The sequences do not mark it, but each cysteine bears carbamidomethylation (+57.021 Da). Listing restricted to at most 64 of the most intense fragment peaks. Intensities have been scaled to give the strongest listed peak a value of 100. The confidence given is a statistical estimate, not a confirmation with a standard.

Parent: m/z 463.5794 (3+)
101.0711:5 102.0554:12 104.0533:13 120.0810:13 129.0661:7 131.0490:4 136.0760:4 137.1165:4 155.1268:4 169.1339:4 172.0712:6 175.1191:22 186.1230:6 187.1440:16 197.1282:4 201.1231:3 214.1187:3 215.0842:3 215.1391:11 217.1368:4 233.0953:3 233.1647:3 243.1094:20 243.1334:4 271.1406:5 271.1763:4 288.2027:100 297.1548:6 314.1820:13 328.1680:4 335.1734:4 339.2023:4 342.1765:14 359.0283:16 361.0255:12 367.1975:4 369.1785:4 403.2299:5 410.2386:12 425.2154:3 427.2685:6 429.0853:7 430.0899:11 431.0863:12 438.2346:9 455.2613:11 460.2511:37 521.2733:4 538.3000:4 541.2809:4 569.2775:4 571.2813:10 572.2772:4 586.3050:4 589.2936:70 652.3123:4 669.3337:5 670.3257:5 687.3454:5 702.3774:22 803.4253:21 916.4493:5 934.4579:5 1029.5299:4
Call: AGNVLMTLEGDIR [very strong, 99%]
PTMs: none
Molecular formula: C58H101N17O20S
Mass error: +2.5 ppm
From protein: Serine/threonine-protein kinase 10 (STK10, O94804)
Neutral mass: 1387.716 Da
Annotated peaks: 288.2027 (y2), 589.2936 (y5), 460.2511 (y4), 702.3774 (y6), 175.1191 (y1), 803.4253 (y7), 243.1094 (b3), 187.1440 (int TL-CO), 342.1765 (b4), 104.0533 (M immonium), 314.1820 (a4), 102.0554 (E immonium), 215.1391 (int TL), 455.2613 (b5), 571.2813 (y5-H2O), 438.2346 (b5-NH3), 129.0661 (b2), 186.1230 (int NV-CO), 172.0712 (int GN), 427.2685 (a5), 669.3337 (b7-H2O), 934.4579 (y8), 916.4493 (y8-H2O), 101.0711 (a2), 271.1406 (int GNV), 670.3257 (b7-NH3), 687.3454 (b7), 403.2299 (y3), 569.2775 (b6-NH3), 1029.5299 (y9-H2O), 586.3050 (b6), 243.1334 (int LE), 197.1282 (int TL-H2O), 271.1763 (y2-NH3), 214.1187 (int NV), 215.0842 (int MT-H2O), 233.0953 (int MT)

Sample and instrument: This sample is of Homo sapiens origin. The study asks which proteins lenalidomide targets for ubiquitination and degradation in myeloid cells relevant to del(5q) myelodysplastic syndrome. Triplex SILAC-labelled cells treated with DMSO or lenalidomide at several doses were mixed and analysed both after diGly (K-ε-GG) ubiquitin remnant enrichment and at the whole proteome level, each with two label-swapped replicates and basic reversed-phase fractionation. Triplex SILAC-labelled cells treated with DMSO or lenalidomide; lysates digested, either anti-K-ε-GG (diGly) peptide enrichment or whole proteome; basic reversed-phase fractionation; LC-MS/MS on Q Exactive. Recorded for this sample: extract: whole proteome; method: triplex SILAC (light/medium/heavy), basic reversed-phase fractionation, Q Exactive; silac mix: light DMSO, medium lenalidomide 1 uM, heavy lenalidomide 10 uM; fraction: 02. Proteolysis: trypsin. Fragmentation technique: HCD.